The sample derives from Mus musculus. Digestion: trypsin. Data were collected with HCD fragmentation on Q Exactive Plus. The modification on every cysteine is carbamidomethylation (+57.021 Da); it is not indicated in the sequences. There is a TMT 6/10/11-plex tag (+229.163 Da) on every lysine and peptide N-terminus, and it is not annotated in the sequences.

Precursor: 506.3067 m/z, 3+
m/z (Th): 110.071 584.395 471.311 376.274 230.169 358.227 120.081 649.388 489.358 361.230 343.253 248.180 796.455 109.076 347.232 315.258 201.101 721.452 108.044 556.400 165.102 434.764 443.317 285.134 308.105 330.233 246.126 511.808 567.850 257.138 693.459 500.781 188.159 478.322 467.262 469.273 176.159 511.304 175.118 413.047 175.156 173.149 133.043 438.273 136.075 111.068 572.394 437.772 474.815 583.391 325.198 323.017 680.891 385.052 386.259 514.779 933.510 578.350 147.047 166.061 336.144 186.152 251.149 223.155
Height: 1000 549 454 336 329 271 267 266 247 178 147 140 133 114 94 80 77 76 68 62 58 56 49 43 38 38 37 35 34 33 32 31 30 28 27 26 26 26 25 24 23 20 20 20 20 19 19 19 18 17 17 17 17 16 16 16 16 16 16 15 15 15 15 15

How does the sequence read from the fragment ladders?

The neutral mass calculated from the precursor m/z 506.3067 and charge 3+ is 1515.898 Da.

y series read C-terminus first; origin at water plus a proton (19.018):
y1 376.274: +357.256 = K(+229.16)
y2 489.358: +113.084 = L/I
y3 649.388: +160.030 = C(+57.02)
y4 796.455: +147.067 = F
y5 933.510: +137.055 = H
Mass difference, last y ion to MH+: 583.40 = residues left unassigned

Starting from a proton (1.007), the b series reads from the N-terminus:
b1 358.227: +357.220 = Q with the terminal +229.16
b2 471.311: +113.084 = L/I
b3 584.395: +113.084 = L/I
b4 721.452: +137.057 = H

The sequence assigned to this spectrum is QLLHFCLK, and its computed mass is 1515.900 Da. These steps cannot tell L from I.

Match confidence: 99%
Peak identities:
110.07	imm H
584.40	b3
471.31	b2
376.27	y1
230.17	tag ion
358.23	b1
120.08	imm F
649.39	y3
489.36	y2
361.23	b4²⁺
796.46	y4
721.45	b4
556.40	a3
434.76	b5²⁺
443.32	a2
285.13	int(HF)
308.11	int(FC)
330.23	a1
257.14	int(HF-CO)
693.46	a4
467.26	y5²⁺
511.30	int(LLHF)
133.04	imm C(cam)
325.20	y3²⁺
514.78	b6²⁺
933.51	y5
251.15	int(LH)
223.16	int(LH-CO)